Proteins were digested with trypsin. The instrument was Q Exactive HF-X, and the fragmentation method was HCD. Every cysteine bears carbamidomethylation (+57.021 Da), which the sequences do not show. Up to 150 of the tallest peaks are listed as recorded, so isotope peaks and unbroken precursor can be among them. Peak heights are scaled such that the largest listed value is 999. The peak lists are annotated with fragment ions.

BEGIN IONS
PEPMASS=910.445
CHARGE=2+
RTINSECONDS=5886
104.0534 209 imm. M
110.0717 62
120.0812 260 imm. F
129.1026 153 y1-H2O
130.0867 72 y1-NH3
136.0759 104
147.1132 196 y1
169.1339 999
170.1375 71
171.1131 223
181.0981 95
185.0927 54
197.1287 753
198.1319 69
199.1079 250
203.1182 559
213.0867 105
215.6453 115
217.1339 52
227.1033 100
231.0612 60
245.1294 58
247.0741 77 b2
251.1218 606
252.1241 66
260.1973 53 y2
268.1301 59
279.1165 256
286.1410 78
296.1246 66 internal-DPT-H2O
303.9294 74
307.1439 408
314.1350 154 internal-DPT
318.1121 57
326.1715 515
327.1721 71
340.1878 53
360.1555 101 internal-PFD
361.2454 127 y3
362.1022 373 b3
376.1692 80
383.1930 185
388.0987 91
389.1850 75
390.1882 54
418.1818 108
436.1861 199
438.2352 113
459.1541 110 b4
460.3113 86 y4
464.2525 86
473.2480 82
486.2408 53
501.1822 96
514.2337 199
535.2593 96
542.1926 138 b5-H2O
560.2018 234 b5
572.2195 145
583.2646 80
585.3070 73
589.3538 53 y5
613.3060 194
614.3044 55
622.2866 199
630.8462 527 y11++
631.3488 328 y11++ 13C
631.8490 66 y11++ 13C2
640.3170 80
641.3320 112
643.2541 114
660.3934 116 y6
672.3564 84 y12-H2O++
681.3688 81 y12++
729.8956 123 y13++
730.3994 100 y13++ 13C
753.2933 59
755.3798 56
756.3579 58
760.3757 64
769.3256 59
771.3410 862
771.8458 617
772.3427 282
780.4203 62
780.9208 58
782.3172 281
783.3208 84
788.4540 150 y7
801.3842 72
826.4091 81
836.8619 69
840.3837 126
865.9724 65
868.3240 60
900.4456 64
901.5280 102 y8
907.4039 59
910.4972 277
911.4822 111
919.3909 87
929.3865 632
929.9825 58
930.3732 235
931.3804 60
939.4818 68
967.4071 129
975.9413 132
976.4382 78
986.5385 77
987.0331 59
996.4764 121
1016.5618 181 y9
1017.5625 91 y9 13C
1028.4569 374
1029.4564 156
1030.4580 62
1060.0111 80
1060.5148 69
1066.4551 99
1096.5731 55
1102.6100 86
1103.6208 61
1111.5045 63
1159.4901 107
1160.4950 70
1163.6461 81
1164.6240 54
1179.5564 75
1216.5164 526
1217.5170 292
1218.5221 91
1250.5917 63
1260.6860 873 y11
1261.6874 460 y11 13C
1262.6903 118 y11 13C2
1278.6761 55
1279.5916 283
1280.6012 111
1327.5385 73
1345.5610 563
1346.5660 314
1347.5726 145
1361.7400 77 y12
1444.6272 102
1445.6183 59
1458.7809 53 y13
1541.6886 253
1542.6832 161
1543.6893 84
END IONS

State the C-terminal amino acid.
Lysine (K).

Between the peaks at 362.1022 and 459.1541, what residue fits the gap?
Gap: 97.0519 | Match: proline (P) | Residue mass: 97.0528

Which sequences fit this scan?
1. MDDPTPFDIQAEVTLK 0.99

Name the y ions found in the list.
y1, y2, y3, y4, y5, y6, y7, y8, y9, y11, y12 and y13.